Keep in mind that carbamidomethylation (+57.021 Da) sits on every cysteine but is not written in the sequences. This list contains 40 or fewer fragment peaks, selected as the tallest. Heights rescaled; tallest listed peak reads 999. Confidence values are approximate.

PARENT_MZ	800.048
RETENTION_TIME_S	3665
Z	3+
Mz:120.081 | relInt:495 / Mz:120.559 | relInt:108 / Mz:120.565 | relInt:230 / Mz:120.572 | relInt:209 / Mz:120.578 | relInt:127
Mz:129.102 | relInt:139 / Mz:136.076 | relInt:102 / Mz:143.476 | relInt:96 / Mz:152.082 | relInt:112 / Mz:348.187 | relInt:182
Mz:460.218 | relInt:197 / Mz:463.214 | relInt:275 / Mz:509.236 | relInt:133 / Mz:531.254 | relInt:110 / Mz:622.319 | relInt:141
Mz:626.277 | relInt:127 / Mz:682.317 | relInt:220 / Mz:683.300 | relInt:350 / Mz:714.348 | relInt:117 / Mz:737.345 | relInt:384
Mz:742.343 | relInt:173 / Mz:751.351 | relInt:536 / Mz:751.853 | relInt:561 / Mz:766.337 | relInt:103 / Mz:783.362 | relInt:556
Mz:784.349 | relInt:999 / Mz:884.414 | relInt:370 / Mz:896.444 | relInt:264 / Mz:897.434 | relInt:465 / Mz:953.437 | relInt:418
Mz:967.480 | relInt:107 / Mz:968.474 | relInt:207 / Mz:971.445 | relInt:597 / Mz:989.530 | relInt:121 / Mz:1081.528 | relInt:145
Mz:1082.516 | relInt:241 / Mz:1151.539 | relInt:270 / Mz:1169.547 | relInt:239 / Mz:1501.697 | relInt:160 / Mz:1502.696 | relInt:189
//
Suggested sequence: not identified
Measured neutral mass: 2397.122 Da

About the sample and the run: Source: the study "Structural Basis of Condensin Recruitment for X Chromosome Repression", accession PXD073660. The specimen is from Caenorhabditis elegans. Recombinant proteins cross-linked with 0.5 mM BS3, cross-linked bands excised from SDS-PAGE, in-gel trypsin digest; Vanquish Neo with 50 cm µPAC Neo column, 60 min gradient; Orbitrap Ascend DDA, stepped HCD. Conditions of this sample: treatment: BS3 cross-linking; dose: 0.5 mM BS3; extract: in-gel trypsin digest of cross-linked bands. Protease used: trypsin. MS/MS acquired on Orbitrap Ascend.